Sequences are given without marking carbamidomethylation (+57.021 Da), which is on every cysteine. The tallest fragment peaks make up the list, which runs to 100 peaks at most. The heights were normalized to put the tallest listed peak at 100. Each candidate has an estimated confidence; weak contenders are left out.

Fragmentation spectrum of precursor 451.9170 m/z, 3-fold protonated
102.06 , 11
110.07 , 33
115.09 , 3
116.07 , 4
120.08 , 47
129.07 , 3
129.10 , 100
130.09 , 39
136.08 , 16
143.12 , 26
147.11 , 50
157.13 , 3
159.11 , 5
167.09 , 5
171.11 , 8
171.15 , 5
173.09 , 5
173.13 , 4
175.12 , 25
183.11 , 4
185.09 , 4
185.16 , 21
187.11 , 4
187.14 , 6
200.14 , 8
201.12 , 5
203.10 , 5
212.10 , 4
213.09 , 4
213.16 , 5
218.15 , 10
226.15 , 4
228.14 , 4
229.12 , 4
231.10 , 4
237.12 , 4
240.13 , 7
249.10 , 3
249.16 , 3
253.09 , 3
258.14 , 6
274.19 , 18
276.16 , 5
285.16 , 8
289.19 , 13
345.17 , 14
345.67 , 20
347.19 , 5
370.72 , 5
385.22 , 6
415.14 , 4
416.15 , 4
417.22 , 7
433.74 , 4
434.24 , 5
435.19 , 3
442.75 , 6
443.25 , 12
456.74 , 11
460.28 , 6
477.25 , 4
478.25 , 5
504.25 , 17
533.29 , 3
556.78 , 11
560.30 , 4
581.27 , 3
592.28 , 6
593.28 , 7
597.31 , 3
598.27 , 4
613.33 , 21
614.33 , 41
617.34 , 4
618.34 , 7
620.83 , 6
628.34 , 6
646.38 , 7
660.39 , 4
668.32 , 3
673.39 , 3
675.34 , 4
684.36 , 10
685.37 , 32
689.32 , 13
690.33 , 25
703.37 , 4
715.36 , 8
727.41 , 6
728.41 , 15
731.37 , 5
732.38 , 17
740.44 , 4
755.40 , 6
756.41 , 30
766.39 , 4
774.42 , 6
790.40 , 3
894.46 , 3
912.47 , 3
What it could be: {"LKAEHDSILAEK": "almost certain"}
Precursor error: -0.6 ppm
Explained intensity: 29%
Cleavages seen: 7 of 11
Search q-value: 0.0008
Protein: Threonine--tRNA ligase 1, cytoplasmic (Tars1, Q9D0R2)
Protein positions: 63-74
Protein's organism: Mus musculus
What each peak is:
y1-H2O 129.10
y1 147.11
y1-NH3 130.09
imm H 110.07
y4-NH3 443.25
imm E 102.06
y8^2+ 456.74
y10^2+ 556.78
y2-H2O 258.14
y11^2+ 620.83
y4 460.28
y3 347.19
y6 660.39
y8 912.47
b8 894.46

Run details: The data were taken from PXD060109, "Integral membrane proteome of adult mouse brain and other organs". Organism: Mus musculus. Label-free quantitative proteomics of integral membrane fractions from brain and other organs of adult wild-type mice, used to compare the abundance of calcium transport systems (PMCA, NCX, SERCA) across tissues. There is one run per tissue. Sample details: genotype: wild type; material: lung; extract: integral membrane fraction (carbonate-extracted); time: adult. Digestion was done with trypsin.